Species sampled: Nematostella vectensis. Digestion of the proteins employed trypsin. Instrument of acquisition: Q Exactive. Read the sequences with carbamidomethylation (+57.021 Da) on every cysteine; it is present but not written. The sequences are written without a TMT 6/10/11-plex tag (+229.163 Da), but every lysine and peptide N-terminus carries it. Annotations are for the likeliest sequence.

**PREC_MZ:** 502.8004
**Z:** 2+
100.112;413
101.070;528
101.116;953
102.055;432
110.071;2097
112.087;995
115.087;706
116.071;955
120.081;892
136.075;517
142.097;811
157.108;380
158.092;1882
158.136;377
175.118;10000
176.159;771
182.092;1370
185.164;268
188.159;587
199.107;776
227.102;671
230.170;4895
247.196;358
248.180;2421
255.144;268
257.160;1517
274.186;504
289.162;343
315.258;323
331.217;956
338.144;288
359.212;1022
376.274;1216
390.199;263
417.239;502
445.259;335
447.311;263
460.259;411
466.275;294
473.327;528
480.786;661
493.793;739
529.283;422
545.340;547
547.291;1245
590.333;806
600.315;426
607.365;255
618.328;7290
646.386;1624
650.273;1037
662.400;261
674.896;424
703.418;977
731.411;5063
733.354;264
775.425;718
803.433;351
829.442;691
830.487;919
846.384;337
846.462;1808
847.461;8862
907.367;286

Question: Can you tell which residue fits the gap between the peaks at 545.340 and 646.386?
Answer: The distance between the peaks is 101.046, which fits the residue mass of threonine (T), 101.048.

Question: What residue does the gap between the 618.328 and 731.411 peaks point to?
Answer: The gap amounts to 113.083; the matching residue is leucine or isoleucine (L/I) at residue mass 113.084.

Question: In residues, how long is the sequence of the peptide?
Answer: The peptide has 7 residues.

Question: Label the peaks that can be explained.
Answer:
175.118 y1
274.186 y2
545.340 y5
646.386 y6
359.212 b1
460.259 b2
547.291 b3
618.328 b4
731.411 b5
830.487 b6
157.108 y1-H2O
158.092 y1-NH3
257.160 y2-NH3
529.283 b3-H2O
600.315 b4-H2O
331.217 a1
590.333 a4
703.418 a5
493.793 parent-H2O++
102.055 E immonium
112.087 R-NH3 immonium
230.170 cleaved tag

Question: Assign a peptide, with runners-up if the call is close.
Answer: ETSAIVR, 0.99

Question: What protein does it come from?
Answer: Protein FAM114A2 (NEMVEDRAFT_v1g79947, A7RFE5), residues 298 to 304.

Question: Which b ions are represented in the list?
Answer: b1, b2, b3, b4, b5 and b6.

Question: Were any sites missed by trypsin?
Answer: There are none.